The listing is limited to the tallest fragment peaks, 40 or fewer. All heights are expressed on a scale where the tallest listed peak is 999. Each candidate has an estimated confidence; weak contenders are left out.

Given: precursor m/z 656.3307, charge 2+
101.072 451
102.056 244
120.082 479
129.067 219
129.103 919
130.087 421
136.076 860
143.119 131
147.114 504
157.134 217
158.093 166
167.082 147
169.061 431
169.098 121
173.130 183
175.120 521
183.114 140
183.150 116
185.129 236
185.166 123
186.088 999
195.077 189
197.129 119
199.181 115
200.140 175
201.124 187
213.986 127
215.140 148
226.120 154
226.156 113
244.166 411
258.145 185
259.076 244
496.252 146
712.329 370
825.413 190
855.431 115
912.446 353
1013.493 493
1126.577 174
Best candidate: GQLTSLSEYASR (prob. 99%)
Chemical formula: C55H90N16O21
Theoretical neutral mass: 1310.6466 Da
Precursor error: +0.2 ppm
Backbone bonds with an ion: 7 of 11
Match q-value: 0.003
Protein: Heat shock protein 75 kDa, mitochondrial (TRAP1, Q12931)
Position in protein: 478-489
Taxon: Homo sapiens
Measured neutral mass: 1310.647 Da
Specificity: one end was not made by the enzyme
Fragment ions:
101.072 451 imm Q
102.056 244 imm E
120.082 479 ?
129.067 219 ?
129.103 919 ?
130.087 421 ?
136.076 860 imm Y
143.119 131 ?
147.114 504 ?
157.134 217 ?
158.093 166 a2
167.082 147 ?
169.061 431 b2-NH3
169.098 121 ?
173.130 183 int. SL-CO
175.120 521 y1
183.114 140 int. SL-H2O
183.150 116 ?
185.129 236 ?
185.166 123 ?
186.088 999 b2
195.077 189 ?
197.129 119 int. LT-H2O
199.181 115 ?
200.140 175 ?
201.124 187 int. SL
213.986 127 ?
215.140 148 int. LT
226.120 154 ?
226.156 113 ?
244.166 411 ?
258.145 185 ?
259.076 244 ?
496.252 146 y4
712.329 370 y6
825.413 190 y7
855.431 115 ?
912.446 353 y8
1013.493 493 y9
1126.577 174 y10

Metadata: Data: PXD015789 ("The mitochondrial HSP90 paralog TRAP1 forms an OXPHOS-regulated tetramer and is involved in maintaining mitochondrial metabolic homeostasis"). Sample origin: Homo sapiens. Experimental condition: strain: HEK293T; material: mitochondrial lysate pull-down; treatment: bait: TRAP1 E115A/R402A (low ATPase). Digest: trypsin. MS/MS on Q Exactive, fragmentation by HCD.